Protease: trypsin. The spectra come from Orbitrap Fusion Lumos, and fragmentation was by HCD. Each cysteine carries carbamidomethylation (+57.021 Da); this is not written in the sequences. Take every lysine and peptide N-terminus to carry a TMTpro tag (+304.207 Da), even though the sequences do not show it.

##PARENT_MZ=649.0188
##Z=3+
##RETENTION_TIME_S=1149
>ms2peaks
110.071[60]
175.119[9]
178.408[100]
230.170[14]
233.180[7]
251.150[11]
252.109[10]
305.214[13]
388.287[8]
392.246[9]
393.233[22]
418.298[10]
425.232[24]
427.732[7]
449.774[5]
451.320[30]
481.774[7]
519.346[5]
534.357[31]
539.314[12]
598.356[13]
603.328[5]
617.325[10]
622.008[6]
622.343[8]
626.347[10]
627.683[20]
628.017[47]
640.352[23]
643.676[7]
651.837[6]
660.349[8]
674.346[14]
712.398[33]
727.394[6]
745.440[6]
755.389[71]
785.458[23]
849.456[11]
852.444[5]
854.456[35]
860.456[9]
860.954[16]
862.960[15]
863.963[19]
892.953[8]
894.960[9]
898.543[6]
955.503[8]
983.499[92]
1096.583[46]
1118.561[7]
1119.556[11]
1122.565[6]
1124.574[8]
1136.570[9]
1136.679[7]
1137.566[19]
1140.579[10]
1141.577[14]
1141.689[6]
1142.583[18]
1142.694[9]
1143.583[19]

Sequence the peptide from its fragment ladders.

The precursor is at m/z 649.0188, its charge is 3+, and its neutral mass is 1944.035 Da.

Start at 19.018 (water plus a proton) and follow the y series from the C-terminus:
y1 451.320: +432.302 = K(+304.21)
y2 598.356: +147.036 = M(+15.99)
y3 712.398: +114.042 = N
y4 849.456: +137.058 = H
Remainder from the last y ion to MH+: 1095.59 = a gap of unknown composition

b series from the N-terminal end, starting value H+ (1.007):
b1 392.246: +391.239 = S with the terminal +304.21
b2 539.314: +147.068 = F
b3 626.347: +87.033 = S
b4 755.389: +129.042 = E
b5 854.456: +99.067 = V
b6 983.499: +129.043 = E
b7 1096.583: +113.084 = L/I

The matched peptide is SFSEVELHNM[+15.9949]K, calculated mass 1944.027 Da. These steps cannot tell L from I.

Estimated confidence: confident
Matched peaks: y1 at 451.320 | y2 at 598.356 | y3 at 712.398 | y4 at 849.456 | y4^2+ at 425.232 | y5^2+ at 481.774 | y8^2+ at 660.349 | b1 at 392.246 | b2 at 539.314 | b3 at 626.347 | b4 at 755.389 | b5 at 854.456 | b6 at 983.499 | b7 at 1096.583 | b8^2+ at 617.325 | b9^2+ at 674.346 | y2-CH4SO at 534.357 | y4-CH4SO at 785.458 | y4-CH4SO^2+ at 393.233 | y5-CH4SO at 898.543 | y5-CH4SO^2+ at 449.774 | y8-NH3^2+ at 651.837 | a4 at 727.394 | a6 at 955.503 | p-CH4SO^3+ at 627.683 | internal LH at 251.150 | internal HN at 252.109 | imm. H at 110.071 | intact tag at 305.214